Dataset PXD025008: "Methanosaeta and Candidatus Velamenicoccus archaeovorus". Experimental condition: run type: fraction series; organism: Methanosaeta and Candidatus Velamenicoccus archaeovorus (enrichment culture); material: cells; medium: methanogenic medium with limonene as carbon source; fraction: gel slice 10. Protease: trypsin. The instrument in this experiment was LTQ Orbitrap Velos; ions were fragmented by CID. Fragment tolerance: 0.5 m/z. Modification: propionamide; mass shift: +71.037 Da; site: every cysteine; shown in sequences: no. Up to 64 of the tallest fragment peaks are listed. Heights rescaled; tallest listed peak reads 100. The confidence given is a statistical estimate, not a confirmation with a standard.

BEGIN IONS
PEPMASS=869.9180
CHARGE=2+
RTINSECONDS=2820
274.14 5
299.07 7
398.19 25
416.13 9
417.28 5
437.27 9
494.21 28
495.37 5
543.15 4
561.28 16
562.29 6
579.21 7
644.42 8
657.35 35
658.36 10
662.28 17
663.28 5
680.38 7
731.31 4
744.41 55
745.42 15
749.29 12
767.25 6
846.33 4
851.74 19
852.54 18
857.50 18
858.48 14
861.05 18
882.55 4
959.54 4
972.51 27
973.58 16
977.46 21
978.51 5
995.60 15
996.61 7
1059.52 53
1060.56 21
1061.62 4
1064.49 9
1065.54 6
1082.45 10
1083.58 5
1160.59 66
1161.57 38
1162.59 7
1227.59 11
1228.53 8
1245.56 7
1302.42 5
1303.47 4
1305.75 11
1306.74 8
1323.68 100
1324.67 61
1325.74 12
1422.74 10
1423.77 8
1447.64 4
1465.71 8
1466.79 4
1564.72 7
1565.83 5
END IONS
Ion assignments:
274.14 → y2
437.27 → y3
494.21 → y4
657.35 → y5
744.41 → y6
857.50 → y7
972.51 → y8
1059.52 → y9
1160.59 → y10
1323.68 → y11
1422.74 → y12
416.13 → b5
579.21 → b6
680.38 → b7
767.25 → b8
882.55 → b9
995.60 → b10
1082.45 → b11
1245.56 → b12
1465.71 → b14
1564.72 → b15
299.07 → b4-H2O
398.19 → b5-H2O
561.28 → b6-H2O
749.29 → b8-H2O
977.46 → b10-H2O
1064.49 → b11-H2O
1227.59 → b12-H2O
1447.64 → b14-H2O
662.28 → b7-H2O or y11^2
861.05 → p-H2O^2
495.37 → y4 M+1
658.36 → y5 M+1
745.42 → y6 M+1
973.58 → y8 M+1
996.61 → b10 M+1
1060.56 → y9 M+1
1083.58 → b11 M+1
1161.57 → y10 M+1
1228.53 → b12-H2O M+1
1324.67 → y11 M+1
1423.77 → y12 M+1
1466.79 → b14 M+1
1565.83 → b15 M+1
Interpretation: SGATVYTSDLSYGYVR
Est. probability: 0.99
Molecular formula: C77H115N19O27 | Bonds covered: 12 of 15 | Neutral mass: 1737.821 Da | Order not shown by the fragments: S1-T4